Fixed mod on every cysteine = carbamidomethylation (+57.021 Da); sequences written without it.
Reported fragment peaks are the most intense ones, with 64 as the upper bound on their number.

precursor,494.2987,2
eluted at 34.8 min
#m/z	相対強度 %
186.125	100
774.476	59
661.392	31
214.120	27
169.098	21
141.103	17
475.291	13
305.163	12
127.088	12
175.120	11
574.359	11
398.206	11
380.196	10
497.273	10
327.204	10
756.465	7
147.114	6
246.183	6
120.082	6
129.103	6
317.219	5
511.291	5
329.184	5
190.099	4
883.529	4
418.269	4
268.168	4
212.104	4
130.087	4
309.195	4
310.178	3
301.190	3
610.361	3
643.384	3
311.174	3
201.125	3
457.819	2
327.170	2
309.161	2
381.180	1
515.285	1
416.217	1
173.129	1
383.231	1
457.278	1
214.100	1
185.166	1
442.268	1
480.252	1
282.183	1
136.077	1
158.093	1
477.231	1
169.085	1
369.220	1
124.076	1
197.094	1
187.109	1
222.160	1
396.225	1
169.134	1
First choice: NVLSVGTAVK, probability 99%
Modifications: none | Monoisotopic mass: 986.5760 Da | Precursor error: +6.9 ppm | Share of listed intensity explained: 69% | Source protein: Protein NPAT (NPAT, Q14207) | Observed mass: 986.583 Da | Order not fixed by the main ion series: N1-V2
Peak assignments:
mz,ion
129.103,y1-H2O
130.087,y1-NH3
147.114,y1
169.098,int(SV-H2O)
173.129,int(LS-CO)
186.125,a2
187.109,int(SV)
197.094,b2-NH3
201.125,int(LS)
214.120,b2
246.183,y2
309.195,b3-H2O
310.178,b3-NH3
317.219,y3
327.204,b3
329.184,int(VGTA)
396.225,b4-H2O
418.269,y4
457.278,y5-H2O
475.291,y5
574.359,y6
643.384,y7-H2O
661.392,y7
756.465,y8-H2O
774.476,y8

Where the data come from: Sample organism: Homo sapiens. Enzyme used for proteolysis: trypsin. The experiment used HCD for fragmentation.